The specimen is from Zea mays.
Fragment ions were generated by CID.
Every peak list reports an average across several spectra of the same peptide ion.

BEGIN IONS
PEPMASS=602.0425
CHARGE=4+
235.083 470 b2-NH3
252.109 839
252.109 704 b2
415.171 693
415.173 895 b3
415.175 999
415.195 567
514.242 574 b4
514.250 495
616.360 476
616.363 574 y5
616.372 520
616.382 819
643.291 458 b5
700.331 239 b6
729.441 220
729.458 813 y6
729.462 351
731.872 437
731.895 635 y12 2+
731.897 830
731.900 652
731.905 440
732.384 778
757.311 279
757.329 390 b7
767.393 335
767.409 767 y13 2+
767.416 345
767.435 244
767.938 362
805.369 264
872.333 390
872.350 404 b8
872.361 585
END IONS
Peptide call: NHYVEGGDAGNRENYINELIK [near certain]
Mods: none | Monoisotopic mass: 2404.1408 Da | Explained intensity: 37% | Bond coverage: 10 of 20 | Residues the ladder does not order: N1-H2, G10-Y15, N17-K21